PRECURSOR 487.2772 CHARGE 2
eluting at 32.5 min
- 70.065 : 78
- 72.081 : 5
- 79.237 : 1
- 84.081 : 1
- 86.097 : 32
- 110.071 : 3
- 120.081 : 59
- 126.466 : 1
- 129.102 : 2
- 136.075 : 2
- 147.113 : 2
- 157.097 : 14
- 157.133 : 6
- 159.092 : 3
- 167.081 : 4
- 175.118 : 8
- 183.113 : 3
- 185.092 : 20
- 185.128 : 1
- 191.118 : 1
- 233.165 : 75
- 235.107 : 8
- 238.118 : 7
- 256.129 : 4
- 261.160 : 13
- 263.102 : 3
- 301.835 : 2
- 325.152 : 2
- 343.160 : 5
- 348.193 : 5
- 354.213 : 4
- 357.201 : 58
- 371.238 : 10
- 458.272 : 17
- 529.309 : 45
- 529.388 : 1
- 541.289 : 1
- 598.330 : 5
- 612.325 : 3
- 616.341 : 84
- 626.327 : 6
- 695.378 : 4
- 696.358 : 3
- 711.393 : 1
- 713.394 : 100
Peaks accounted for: y1 = 175.118 | y3 = 371.238 | y4 = 458.272 | y5 = 529.309 | y6 = 616.341 | y7 = 713.394 | y7++ = 357.201 | b2 = 261.160 | y3-NH3 = 354.213 | y6-H2O = 598.330 | y7-H2O = 695.378 | y7-H2O++ = 348.193 | a2 = 233.165 | int. PS-CO = 157.097 | int. PS-H2O = 167.081 | int. PS = 185.092 | int. PSA-H2O = 238.118 | int. PSA = 256.129 | int. PSAS = 343.160 | Imm-P = 70.065 | Imm-V = 72.081 | Imm-L/I = 86.097 | Imm-F = 120.081
Proposed peptide: FLPSASPVR
Confidence: confident
Modifications: none | Chemical formula: C45H72N12O12 | Precursor mass error: +0.6 ppm | Neutral mass: 972.540 Da

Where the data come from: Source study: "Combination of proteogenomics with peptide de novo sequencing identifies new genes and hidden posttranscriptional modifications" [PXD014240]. Sample origin: Sordaria macrospora. Proteogenomics study refining the genome annotation of the model fungus Sordaria macrospora by combining database searches, six-frame translation and de novo peptide sequencing. Wild-type mycelium was grown in different media (BMM, CM, SWG) and for different times (2 to 7 days) to cover developmental and physiological states, including detection of A-to-I RNA editing events. Experimental condition: strain: R19027 (wild type); genotype: wild type; genome: PRJNA391581; material: mycelium; time: 7 days; medium: BMM liquid medium; method: trypsin digestion, pH 8. Enzyme: trypsin.